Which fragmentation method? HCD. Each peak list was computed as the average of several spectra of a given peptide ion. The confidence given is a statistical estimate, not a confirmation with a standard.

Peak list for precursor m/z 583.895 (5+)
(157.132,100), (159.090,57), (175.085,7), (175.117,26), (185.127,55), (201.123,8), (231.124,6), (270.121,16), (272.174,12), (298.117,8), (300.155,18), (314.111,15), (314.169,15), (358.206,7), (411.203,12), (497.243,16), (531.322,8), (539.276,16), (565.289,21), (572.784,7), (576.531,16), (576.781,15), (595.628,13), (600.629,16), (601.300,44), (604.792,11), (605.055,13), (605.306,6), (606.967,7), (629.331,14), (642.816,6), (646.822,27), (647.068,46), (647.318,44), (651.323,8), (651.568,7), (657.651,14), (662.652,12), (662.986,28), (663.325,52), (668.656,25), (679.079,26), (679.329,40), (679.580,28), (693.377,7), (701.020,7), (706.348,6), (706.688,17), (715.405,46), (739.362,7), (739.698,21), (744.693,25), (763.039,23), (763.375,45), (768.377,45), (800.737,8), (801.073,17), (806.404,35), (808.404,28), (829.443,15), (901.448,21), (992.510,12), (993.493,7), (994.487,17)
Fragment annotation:
* 157.132 = a2
* 159.090 = imm(W)
* 185.127 = b2
* 663.325 = y15 3+
* 715.405 = y6
* 763.375 = y18 3+ isotope
* 601.300 = y14 3+
* 808.404 = y13 2+
* 175.117 = y1
* 763.039 = y18 3+
* 901.448 = y14 2+
* 565.289 = y9 2+
* 300.155 = internal LAD
* 994.487 = y15 2+
* 801.073 = y19 3+ isotope
* 539.276 = y13 3+
* 314.169 = b3
* 829.443 = y7
* 629.331 = b5
* 992.510 = y8
* 531.322 = y4
* 800.737 = y19 3+
* 201.123 = internal SL
* 701.020 = y16 3+
* 693.377 = y11 2+
* 358.206 = y6 2+
* 739.362 = y17 3+
Top candidate: ALEW[Oxidation]LADIWWDDKKHYNPSLKDR 80%; or ALEWLADIW[Oxidation]WDDKKHYNPSLKDR 15%